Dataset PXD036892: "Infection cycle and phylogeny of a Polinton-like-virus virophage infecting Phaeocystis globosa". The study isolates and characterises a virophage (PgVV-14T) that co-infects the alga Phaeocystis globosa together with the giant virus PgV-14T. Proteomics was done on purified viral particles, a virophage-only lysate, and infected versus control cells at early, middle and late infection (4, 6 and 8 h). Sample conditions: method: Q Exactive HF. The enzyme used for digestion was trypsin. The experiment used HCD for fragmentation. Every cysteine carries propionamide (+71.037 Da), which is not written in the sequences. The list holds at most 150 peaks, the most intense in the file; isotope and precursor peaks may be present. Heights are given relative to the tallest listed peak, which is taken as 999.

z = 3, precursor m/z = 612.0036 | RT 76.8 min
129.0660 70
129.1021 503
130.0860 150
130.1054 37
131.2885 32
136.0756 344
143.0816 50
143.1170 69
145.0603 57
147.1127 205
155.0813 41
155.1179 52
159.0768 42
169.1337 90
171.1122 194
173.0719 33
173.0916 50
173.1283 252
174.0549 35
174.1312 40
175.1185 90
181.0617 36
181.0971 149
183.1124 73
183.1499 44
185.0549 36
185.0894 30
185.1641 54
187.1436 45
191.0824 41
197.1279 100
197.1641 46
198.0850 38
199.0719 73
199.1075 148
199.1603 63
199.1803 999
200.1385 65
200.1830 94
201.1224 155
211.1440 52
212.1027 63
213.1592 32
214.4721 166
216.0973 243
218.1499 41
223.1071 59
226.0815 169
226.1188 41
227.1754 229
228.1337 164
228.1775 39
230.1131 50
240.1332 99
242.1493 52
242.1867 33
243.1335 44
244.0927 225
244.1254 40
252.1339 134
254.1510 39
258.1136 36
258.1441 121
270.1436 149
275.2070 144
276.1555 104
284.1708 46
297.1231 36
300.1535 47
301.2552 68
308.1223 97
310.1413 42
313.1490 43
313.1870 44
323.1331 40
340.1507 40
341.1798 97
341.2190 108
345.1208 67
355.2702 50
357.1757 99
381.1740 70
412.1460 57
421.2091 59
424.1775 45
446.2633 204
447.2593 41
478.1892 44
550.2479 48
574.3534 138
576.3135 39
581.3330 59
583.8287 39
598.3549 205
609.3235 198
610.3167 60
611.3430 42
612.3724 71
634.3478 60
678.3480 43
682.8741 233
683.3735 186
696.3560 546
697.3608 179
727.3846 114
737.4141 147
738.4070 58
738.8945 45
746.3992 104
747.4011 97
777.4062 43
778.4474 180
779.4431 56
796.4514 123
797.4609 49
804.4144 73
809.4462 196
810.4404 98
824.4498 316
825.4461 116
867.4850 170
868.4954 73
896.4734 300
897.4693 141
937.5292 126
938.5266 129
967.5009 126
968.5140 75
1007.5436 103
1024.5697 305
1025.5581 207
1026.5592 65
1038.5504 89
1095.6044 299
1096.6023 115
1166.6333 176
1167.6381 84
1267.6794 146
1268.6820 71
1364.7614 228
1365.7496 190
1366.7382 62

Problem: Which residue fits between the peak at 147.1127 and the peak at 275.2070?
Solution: Measured gap 128.0943 versus residue mass 128.0950: a match to lysine (K).

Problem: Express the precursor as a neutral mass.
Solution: From (m/z − 1.00728) × 3 we get 1832.989 Da.

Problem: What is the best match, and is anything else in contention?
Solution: IINEPTAASLSYGLEKK
Confidence in the match: almost certain, 99%
Alternatives: none close

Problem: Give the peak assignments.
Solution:
mz,ion
129.1021,y1-H2O+
130.0860,y1-NH3+
130.1054,y1-H2O+ M+1
136.0756,imm. Y
147.1127,y1+
199.1803,a2+
200.1830,a2+ M+1
212.1027,AAS-H2O internal
227.1754,b2+
228.1775,b2+ M+1
230.1131,AAS internal
252.1339,PTA-H2O internal
270.1436,PTA internal
275.2070,y2+
300.1535,GLE internal
308.1223,SYG internal
341.1798,PTAA internal
341.2190,b3+
357.1757,INE internal
421.2091,LSYG internal
574.3534,y5+
583.8287,y11++
634.3478,y12++
682.8741,y13++
683.3735,y13++ M+1
737.4141,y6+
738.8945,y14-NH3++
804.4144,y15++
824.4498,y7+
825.4461,y7+ M+1
937.5292,y8+
938.5266,y8+ M+1
1007.5436,y9-NH3+
1024.5697,y9+
1095.6044,y10+
1096.6023,y10+ M+1
1166.6333,y11+
1167.6381,y11+ M+1
1267.6794,y12+
1268.6820,y12+ M+1
1364.7614,y13+

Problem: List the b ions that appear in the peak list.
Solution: b2 and b3.

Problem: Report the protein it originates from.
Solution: Chaperone protein DnaK (dnaK, G9FI63, Phaeocystis antarctica), residues 167 to 183 (shared; other genes: 1).

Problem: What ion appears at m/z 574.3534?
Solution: m/z 574.3534 is labelled y5+, which refers to the last 5 residues (GLEKK), charge 1+.